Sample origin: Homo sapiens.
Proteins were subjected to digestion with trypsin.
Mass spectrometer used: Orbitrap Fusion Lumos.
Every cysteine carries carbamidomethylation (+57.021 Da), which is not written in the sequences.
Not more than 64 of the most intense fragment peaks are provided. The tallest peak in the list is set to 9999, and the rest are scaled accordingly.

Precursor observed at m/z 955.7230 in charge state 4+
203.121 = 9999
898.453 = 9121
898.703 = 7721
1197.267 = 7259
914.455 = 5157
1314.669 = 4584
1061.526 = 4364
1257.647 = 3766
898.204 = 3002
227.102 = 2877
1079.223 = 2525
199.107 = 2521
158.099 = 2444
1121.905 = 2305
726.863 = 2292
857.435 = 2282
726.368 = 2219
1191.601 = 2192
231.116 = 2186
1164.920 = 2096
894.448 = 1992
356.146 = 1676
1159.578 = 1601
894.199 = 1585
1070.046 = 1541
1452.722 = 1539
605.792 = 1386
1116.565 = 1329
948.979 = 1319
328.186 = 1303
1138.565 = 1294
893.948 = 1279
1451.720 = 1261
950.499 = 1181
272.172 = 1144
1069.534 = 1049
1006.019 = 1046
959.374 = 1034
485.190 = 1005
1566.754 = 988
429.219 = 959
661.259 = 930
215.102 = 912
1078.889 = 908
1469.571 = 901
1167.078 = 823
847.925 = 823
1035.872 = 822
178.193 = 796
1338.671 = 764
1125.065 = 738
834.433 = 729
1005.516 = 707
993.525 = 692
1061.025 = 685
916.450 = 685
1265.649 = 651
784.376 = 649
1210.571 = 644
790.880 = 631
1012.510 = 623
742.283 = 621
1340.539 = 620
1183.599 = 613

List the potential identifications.
MVPEEEQELRAQLEQLTTKDHGPVFGPCSQLPR
Match confidence: 99%
Other candidates: none in contention

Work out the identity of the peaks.
a2 203.121 | y16(2+) 898.453 | y31(3+) 1197.267 | y8 914.455 | y12 1314.669 | y9 1061.526 | y11 1257.647 | y31(4+) 898.204 | internal PE 227.102 | y28(3+) iso1 1079.223 | internal PE-28 199.107 | y29(3+) 1121.905 | y7 857.435 | y13(2+) 726.368 | b2 231.116 | y30(3+) 1164.920 | internal PEE 356.146 | y13 iso1 1452.722 | y17(2+) 948.979 | y13 1451.720 | y2 272.172 | y18(2+) iso1 1006.019 | internal PEEE 485.190 | y14 1566.754 | y7(2+) 429.219 | y28(3+) 1078.889 | y15(2+) 847.925 | y27(3+) 1035.872 | y20-18(2+) 1125.065 | y18(2+) 1005.516 | y19-17(2+) 1061.025